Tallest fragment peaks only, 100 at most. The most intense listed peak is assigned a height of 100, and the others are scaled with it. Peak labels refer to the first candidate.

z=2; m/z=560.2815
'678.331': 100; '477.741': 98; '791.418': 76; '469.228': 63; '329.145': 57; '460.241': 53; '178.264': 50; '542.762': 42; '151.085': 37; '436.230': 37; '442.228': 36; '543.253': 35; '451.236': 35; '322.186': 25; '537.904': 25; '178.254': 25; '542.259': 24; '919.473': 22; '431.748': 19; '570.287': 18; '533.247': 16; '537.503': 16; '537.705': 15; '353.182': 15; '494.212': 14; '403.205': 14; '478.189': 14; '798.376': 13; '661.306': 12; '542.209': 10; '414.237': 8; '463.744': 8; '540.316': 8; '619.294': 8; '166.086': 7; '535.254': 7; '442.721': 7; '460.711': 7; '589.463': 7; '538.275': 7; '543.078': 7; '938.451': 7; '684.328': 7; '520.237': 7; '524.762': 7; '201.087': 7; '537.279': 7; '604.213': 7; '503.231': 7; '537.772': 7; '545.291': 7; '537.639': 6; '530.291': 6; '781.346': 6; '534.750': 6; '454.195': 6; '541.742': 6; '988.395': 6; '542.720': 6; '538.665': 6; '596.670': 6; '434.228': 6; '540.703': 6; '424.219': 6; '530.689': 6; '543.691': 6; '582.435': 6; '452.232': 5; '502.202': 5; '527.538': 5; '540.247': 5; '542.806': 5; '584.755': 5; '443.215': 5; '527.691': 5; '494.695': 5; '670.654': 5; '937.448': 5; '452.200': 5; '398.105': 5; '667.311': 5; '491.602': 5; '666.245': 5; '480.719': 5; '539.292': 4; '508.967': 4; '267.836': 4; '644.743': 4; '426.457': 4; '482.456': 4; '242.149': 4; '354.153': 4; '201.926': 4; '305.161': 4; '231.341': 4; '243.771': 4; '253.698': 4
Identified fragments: 166.09 y1 +F | 322.19 y2 +R | 436.23 y3 +N | 678.33 y5 +QN | 791.42 y6 +L | 919.47 y7 +Q | 460.24 y7²⁺ | 524.76 y8²⁺ +E | 201.09 b2 +AE | 329.15 b3 +Q | 442.23 b4 +L | 570.29 b5 +Q | 684.33 b6 +N | 798.38 b7 +N | 477.74 b8²⁺ +R | 305.16 y2-NH3 | 533.25 y4-NH3 | 661.31 y5-NH3 | 424.22 b4-H2O | 781.35 b7-NH3 | 937.45 b8-NH3 | 469.23 b8-NH3²⁺ | 414.24 a4 | 242.15 internal-QL
Potential peptides:
1) AEQLQNNRF - 99%
Mods: none | Chemical formula: C47H74N16O16 | Monoisotopic mass: 1118.5469 Da | Mass error: +1.4 ppm | Bond coverage: 8 of 8 | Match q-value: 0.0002 | Species: Homo sapiens | Neutral mass: 1118.548 Da | Stretches of unproven order: none

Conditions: Origin (species): Homo sapiens. The sample: material: brain tumor tissue; clinical group: medulloblastoma; extract: HLA class I immunoprecipitation (W6/32). The workflow contained no protease digestion step. Fragmentation by CID; spectra measured on Orbitrap Fusion Lumos.